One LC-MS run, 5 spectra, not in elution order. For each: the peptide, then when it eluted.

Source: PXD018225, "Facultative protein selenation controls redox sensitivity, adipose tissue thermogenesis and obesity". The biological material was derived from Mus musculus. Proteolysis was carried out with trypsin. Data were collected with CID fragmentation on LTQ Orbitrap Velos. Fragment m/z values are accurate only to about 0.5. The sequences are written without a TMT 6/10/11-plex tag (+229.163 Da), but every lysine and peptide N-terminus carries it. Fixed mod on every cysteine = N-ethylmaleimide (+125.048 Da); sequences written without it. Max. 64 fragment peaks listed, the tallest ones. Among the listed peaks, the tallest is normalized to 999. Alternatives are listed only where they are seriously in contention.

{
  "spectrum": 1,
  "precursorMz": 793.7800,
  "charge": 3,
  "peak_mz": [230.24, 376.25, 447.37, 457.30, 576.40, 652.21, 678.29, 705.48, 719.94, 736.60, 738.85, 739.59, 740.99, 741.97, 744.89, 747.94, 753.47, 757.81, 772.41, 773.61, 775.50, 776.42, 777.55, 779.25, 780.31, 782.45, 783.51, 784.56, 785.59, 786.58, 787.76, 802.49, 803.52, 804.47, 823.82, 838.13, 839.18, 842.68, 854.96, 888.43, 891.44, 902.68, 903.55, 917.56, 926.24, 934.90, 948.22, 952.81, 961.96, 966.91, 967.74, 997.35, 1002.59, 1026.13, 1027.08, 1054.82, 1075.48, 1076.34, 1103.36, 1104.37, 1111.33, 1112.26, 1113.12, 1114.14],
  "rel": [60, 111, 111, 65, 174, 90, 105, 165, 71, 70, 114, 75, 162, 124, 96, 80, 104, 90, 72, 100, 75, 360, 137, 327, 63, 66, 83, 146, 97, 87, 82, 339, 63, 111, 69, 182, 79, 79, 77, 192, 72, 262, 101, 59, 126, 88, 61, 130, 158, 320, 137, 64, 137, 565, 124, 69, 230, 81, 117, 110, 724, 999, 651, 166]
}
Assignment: VGAFTVVCKDAEEAK (very high)
Ions assigned:
  376.25 y1
  447.37 y2
  457.30 b3
  576.40 y3
  705.48 y4 or b5
  738.85 y8^2+
  744.89 b9^2+
  776.42 y5
  777.55 y5 iso1
  802.49 b10^2+
  804.47 b6
  838.13 y10^2+ or b11^2+
  888.43 y11^2+
  891.44 y6
  902.68 b12^2+
  961.96 y12^2+
  966.91 b13^2+
  1002.59 b14^2+
  1026.13 y14^2+
Elution time: 61.1 minutes

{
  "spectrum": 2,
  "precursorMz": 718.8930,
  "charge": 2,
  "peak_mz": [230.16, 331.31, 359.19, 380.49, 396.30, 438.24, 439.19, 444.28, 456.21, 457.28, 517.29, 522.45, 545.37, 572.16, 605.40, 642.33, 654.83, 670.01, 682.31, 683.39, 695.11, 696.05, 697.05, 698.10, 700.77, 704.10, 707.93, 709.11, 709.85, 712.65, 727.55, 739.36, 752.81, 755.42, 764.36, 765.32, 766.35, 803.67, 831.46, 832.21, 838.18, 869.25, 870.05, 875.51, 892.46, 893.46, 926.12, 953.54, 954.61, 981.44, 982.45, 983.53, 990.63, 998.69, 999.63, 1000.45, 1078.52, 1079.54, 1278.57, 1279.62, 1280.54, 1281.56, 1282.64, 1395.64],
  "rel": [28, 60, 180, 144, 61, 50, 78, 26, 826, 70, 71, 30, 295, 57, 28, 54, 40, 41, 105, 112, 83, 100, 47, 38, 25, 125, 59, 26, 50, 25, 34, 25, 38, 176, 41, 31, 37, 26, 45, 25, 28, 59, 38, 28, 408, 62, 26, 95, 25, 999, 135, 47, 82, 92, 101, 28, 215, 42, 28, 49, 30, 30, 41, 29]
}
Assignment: EWPLPEPPSR (very high)
Ions assigned:
  331.31 a1
  359.19 y3 or b1
  438.24 y4-18
  439.19 y4-17
  456.21 y4
  457.28 y4 iso1
  517.29 a2
  545.37 b2
  642.33 b3
  682.31 y6
  709.85 parent-18^2+
  727.55 a4
  755.42 b4
  875.51 y8-17
  892.46 y8
  893.46 y8 iso1
  953.54 a6
  981.44 b6
  982.45 b6 iso1
  1078.52 y9 or b7
Elution time: 42.5 minutes

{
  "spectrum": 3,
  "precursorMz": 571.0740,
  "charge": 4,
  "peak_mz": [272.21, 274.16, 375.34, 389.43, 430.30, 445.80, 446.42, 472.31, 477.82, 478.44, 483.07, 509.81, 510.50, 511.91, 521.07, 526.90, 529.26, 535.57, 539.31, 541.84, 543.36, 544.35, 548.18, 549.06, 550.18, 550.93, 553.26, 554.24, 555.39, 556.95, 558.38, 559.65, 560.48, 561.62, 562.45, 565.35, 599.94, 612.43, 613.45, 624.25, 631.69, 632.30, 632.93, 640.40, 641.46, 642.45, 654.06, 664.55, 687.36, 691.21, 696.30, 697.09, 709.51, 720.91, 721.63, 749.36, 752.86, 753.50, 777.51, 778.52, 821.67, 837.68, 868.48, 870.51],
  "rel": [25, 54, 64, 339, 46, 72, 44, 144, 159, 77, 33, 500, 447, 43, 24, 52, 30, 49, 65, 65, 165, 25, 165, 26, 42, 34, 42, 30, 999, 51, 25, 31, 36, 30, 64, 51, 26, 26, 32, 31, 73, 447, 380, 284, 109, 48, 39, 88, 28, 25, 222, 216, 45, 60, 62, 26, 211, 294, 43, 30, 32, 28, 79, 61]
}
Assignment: TVPLHLEEDIRPEM(+15.99)K (very high)
Ions assigned:
  389.43 b5^2+
  430.30 b2
  510.50 b7^2+
  548.18 y11^3+
  632.30 b9^2+ or y8^2+
  640.40 b4
  641.46 b4 iso1
  696.30 y9^2+
  749.36 y4
  752.86 y10^2+
  777.51 b5
Elution time: 33.6 minutes

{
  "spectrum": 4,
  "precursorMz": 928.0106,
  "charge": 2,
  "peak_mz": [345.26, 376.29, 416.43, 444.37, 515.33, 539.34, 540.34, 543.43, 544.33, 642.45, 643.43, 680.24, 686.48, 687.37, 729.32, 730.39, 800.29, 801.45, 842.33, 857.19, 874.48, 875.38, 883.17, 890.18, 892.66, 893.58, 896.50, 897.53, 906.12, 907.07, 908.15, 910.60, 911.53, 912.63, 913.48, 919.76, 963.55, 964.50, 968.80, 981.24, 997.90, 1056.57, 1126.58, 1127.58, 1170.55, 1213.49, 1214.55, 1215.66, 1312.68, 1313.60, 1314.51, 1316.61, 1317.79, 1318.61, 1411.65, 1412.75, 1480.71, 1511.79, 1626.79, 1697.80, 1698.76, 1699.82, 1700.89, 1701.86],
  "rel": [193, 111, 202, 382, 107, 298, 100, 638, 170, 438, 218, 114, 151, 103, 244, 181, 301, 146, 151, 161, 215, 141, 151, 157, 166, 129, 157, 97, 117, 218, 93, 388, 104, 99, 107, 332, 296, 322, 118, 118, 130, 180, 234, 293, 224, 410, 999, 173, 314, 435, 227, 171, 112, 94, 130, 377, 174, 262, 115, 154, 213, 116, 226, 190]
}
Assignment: DVVVSYYNFYK (very high)
Ions assigned:
  345.26 b1
  376.29 y1
  416.43 a2
  444.37 b2
  515.33 a3
  539.34 y2
  540.34 y2 iso1
  543.43 b3
  544.33 b3 iso1
  642.45 b4
  643.43 b4 iso1
  686.48 y3
  729.32 b5
  800.29 y4
  801.45 y4 iso1
  874.48 b6-18
  875.38 b6-18 iso1
  892.66 b6
  963.55 y5
  1126.58 y6
  1213.49 y7
  1312.68 y8
  1316.61 b9
  1317.79 b9 iso1
  1411.65 y9
Elution time: 63.8 minutes

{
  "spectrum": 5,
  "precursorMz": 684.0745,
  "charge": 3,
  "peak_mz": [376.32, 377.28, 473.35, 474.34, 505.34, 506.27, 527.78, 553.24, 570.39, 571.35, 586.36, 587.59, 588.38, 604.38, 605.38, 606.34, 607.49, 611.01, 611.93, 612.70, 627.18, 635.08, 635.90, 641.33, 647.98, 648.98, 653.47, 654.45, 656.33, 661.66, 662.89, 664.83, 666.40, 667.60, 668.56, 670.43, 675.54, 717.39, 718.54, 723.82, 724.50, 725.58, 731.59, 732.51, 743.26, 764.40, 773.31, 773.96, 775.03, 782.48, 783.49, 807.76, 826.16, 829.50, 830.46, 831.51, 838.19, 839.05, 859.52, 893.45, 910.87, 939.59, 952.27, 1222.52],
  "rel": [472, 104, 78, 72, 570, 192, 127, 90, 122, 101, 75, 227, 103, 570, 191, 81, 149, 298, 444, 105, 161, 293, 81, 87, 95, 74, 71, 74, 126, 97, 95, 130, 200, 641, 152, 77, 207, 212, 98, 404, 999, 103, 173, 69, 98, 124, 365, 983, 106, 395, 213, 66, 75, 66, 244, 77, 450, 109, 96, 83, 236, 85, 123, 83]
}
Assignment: DVPLGAPLCIIVEK (very high)
Ions assigned:
  376.32 y1
  377.28 y1 iso1
  505.34 y2
  506.27 y2 iso1
  604.38 y3
  605.38 y3 iso1
  611.01 b9^2+
  635.08 y8^2+
  654.45 b4
  667.60 b10^2+
  670.43 y9^2+
  717.39 y4
  718.54 y4 iso1
  723.82 b11^2+
  764.40 b12-18^2+ or b6-18
  773.31 b12^2+
  782.48 b6
  783.49 b6 iso1
  830.46 y5
  831.51 y5 iso1
  838.19 b13^2+
Elution time: 131.4 minutes